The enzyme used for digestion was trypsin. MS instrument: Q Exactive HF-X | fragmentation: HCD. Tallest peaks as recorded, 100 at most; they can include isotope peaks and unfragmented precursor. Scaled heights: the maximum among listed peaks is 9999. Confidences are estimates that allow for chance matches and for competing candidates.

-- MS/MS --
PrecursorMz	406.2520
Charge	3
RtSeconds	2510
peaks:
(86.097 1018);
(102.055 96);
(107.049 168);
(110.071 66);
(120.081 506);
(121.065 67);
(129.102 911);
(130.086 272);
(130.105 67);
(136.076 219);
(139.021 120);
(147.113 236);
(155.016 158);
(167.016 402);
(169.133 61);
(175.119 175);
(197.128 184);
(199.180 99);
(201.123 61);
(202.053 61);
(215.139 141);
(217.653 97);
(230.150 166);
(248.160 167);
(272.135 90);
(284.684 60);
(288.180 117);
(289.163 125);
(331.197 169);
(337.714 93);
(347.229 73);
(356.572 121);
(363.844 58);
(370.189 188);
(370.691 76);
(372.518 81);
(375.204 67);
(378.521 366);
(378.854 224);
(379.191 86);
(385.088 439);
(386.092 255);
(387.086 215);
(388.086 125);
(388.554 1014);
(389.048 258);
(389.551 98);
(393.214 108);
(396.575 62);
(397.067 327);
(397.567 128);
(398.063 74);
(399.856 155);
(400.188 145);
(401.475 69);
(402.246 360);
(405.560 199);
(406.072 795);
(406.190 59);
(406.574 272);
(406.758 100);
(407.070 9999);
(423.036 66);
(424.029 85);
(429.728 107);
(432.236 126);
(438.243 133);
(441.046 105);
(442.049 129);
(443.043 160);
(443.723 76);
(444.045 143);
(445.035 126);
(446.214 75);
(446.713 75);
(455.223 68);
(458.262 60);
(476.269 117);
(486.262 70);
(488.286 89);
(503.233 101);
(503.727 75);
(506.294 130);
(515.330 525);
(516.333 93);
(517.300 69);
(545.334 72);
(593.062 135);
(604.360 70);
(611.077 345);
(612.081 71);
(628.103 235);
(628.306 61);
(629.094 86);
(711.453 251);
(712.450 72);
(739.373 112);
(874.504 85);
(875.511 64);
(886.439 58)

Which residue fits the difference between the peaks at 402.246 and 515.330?
Gap of 113.084 observed, consistent with residue mass 113.084 for leucine or isoleucine (L/I).

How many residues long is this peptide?
A total of 10 residues.

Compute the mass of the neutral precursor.
1215.734 Da, where the mass equals 3 times (m/z − 1.00728).

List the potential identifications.
ITKYPVLINR
Conf.: 0.99

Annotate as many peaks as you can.
175.12 -> y1 +R; 289.16 -> y2 +N; 402.25 -> y3 +I; 515.33 -> y4 +L; 711.45 -> y6 +PV; 215.14 -> b2 +IT; 506.29 -> b4 +KY; 272.14 -> y2-NH3; 197.13 -> b2-H2O; 488.29 -> b4-H2O; 375.20 -> internal TKY-H2O; 393.21 -> internal TKY; 86.10 -> imm L/I; 136.08 -> imm Y; 516.33 -> y4 M+1; 712.45 -> y6 M+1

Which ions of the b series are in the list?
b2 and b4.